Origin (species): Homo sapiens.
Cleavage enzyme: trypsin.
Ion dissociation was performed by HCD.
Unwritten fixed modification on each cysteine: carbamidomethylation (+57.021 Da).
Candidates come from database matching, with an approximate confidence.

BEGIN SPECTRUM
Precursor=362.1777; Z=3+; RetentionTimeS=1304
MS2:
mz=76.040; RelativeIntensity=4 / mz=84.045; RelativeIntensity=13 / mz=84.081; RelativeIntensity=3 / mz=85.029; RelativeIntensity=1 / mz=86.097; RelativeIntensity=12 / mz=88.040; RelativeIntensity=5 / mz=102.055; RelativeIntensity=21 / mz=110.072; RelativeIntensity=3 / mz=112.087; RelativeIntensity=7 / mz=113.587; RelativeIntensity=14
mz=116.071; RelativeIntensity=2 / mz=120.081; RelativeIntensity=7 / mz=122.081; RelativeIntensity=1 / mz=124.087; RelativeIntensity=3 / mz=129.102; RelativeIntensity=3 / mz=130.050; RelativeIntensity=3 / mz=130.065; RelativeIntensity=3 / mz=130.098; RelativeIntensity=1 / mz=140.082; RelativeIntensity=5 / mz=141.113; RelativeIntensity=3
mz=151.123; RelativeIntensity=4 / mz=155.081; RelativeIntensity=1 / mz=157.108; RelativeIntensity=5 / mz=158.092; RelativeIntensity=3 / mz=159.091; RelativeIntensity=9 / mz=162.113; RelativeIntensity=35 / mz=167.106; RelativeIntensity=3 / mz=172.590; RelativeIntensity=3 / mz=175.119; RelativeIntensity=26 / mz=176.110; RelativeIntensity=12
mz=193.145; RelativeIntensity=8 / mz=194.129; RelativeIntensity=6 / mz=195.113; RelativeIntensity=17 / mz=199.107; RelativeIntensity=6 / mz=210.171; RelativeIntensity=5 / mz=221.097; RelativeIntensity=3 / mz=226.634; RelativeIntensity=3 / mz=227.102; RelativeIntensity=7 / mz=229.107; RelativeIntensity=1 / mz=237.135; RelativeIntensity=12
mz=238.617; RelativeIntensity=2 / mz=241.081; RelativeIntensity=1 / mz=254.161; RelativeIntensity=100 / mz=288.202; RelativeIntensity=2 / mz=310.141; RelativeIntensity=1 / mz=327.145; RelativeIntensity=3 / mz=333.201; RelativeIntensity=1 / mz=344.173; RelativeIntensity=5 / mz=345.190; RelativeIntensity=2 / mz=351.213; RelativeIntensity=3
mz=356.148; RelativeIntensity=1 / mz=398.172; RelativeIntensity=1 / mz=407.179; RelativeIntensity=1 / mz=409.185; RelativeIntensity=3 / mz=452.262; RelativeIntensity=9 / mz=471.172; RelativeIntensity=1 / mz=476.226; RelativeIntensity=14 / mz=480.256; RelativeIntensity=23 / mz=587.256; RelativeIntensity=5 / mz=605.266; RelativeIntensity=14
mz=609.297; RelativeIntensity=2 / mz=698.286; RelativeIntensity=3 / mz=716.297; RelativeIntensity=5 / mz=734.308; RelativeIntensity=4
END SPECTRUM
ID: RPPEEDWR, probability 98%
Monoisotopic mass: 1083.5098 Da; Source protein: RNA-binding protein 12B (RBM12B, Q8IXT5); Neutral mass: 1083.511 Da; Stretches of unproven order: D6-W7
Assignments: 175.119: y1 +R, 476.226: y3 +DW, 238.617: y3²⁺, 605.266: y4 +E, 734.308: y5 +E, 310.141: y7³⁺ +PP, 254.161: b2 +RP, 351.213: b3 +P, 176.110: b3²⁺, 480.256: b4 +E, 609.297: b5 +E, 157.108: y1-H2O, 158.092: y1-NH3, 344.173: y2-NH3, 172.590: y2-NH3²⁺, 587.256: y4-H2O, 716.297: y5-H2O, 407.179: y6-H2O²⁺, 237.135: b2-NH3, 333.201: b3-H2O, 167.106: b3-H2O²⁺, 452.262: a4, 195.113: int PP, 199.107: int PE-CO, 227.102: int PE, 471.172: int PEED, 84.045: Imm-E-H2O, 88.040: Imm-D, 102.055: Imm-E, 112.087: Imm-R-NH3, 159.091: Imm-W